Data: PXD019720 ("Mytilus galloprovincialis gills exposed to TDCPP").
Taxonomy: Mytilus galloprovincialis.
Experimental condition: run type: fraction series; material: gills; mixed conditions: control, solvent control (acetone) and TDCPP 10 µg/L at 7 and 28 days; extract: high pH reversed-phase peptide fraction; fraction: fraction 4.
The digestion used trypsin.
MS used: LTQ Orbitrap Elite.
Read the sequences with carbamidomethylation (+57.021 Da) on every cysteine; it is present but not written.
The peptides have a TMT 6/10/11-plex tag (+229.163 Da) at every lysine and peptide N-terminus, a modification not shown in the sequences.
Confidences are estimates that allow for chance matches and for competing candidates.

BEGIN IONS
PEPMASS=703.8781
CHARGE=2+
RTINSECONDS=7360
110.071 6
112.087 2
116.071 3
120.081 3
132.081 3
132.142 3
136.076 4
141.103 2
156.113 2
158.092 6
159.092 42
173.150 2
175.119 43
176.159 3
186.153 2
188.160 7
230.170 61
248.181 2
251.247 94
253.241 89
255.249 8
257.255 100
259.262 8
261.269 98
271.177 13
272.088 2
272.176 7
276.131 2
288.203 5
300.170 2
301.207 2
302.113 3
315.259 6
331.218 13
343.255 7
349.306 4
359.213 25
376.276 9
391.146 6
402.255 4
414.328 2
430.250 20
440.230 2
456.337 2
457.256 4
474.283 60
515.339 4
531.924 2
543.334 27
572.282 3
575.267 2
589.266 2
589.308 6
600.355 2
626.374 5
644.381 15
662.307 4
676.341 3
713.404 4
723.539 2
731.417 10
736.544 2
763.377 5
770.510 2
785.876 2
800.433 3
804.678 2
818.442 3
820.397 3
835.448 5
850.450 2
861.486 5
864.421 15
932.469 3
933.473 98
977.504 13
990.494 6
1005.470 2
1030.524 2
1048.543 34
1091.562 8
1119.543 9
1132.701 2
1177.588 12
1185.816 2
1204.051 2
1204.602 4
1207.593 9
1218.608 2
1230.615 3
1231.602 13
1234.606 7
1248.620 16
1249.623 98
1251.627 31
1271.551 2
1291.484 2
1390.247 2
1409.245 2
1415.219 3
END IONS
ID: EALTSSDWIR, 0.99
Modifications: only the fixed ones
Formula: C59[13C]4H100N15[15N]O20
Theoretical neutral mass: 1405.7404 Da
Intensity explained: 43%
Backbone bonds with an ion: 9 of 9
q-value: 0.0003
Source protein: Nicotinamide mononucleotide adenylyltransferase (MGAL_10B009815, A0A8B6DZF1)
Observed mass: 1405.742 Da
Stretches of unproven order: none
Explained peaks: [(933.473, "b7"), (230.170, "intact tag"), (474.283, "y3"), (175.119, "y1"), (159.092, "immonium W"), (1048.543, "y9"), (543.334, "b3"), (359.213, "b1"), (430.250, "b2"), (864.421, "y7"), (644.381, "b4"), (271.177, "y2-NH3"), (977.504, "y8"), (331.218, "a1"), (731.417, "b5"), (1119.543, "b8"), (1091.562, "a8"), (391.146, "internal TSSD"), (158.092, "y1-NH3"), (589.308, "y4"), (626.374, "b4-H2O"), (288.203, "y2"), (763.377, "y6"), (402.255, "a2"), (457.256, "y3-NH3"), (515.339, "a3"), (713.404, "b5-H2O"), (818.442, "b6"), (800.433, "b6-H2O"), (572.282, "y4-NH3"), (676.341, "y5"), (112.087, "immonium R-NH3"), (1030.524, "y9-H2O")]